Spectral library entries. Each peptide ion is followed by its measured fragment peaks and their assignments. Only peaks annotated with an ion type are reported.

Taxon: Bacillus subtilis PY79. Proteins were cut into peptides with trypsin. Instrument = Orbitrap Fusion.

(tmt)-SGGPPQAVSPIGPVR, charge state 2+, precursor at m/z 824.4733
m_z:175.119 intensity:26.7 annotation:y1
m_z:230.171 intensity:100.0 annotation:intact tag
m_z:289.208 intensity:13.2 annotation:a1
m_z:317.203 intensity:24.3 annotation:b1
m_z:354.214 intensity:16.5 annotation:y3-NH3
m_z:374.224 intensity:23.6 annotation:b2
m_z:403.251 intensity:21.7 annotation:a3
m_z:411.236 intensity:38.8 annotation:y4-NH3
m_z:428.263 intensity:17.3 annotation:y4
m_z:431.246 intensity:64.8 annotation:b3
m_z:528.299 intensity:14.5 annotation:b4
m_z:621.374 intensity:17.8 annotation:y6-NH3
m_z:638.400 intensity:31.3 annotation:y6
m_z:725.426 intensity:53.5 annotation:y7
m_z:753.411 intensity:60.0 annotation:b6
m_z:895.532 intensity:39.1 annotation:y9
m_z:923.516 intensity:38.2 annotation:b8
m_z:992.535 intensity:13.5 annotation:b9-H2O
m_z:1010.548 intensity:38.9 annotation:b9
m_z:1120.648 intensity:48.8 annotation:y11
m_z:1217.700 intensity:41.5 annotation:y12
m_z:1274.721 intensity:19.9 annotation:y13
m_z:1331.743 intensity:39.5 annotation:y14
Est. probability: 99%

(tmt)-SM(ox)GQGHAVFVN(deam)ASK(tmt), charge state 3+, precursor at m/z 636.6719
m_z:110.072 intensity:25.3 annotation:imm(H)
m_z:230.171 intensity:24.4 annotation:intact tag
m_z:376.277 intensity:13.6 annotation:y1
m_z:463.309 intensity:17.9 annotation:y2
m_z:534.346 intensity:46.0 annotation:y3
m_z:585.321 intensity:8.5 annotation:b4-CH4SO
m_z:632.347 intensity:4.5 annotation:y4-NH3
m_z:642.343 intensity:24.1 annotation:b5-CH4SO
m_z:649.319 intensity:12.7 annotation:b4
m_z:649.374 intensity:47.4 annotation:y4
m_z:706.341 intensity:38.1 annotation:b5
m_z:748.442 intensity:22.7 annotation:y5
m_z:779.402 intensity:40.6 annotation:b6-CH4SO
m_z:815.401 intensity:99.6 annotation:a6
m_z:843.401 intensity:100.0 annotation:b6
m_z:850.441 intensity:29.9 annotation:b7-CH4SO
m_z:886.442 intensity:16.3 annotation:a7
m_z:895.510 intensity:22.5 annotation:y6
m_z:914.432 intensity:56.3 annotation:b7
m_z:949.511 intensity:11.5 annotation:b8-CH4SO
m_z:985.511 intensity:8.6 annotation:a8
m_z:994.578 intensity:7.2 annotation:y7
m_z:1013.506 intensity:14.7 annotation:b8
m_z:1065.615 intensity:3.8 annotation:y8
Est. probability: 99%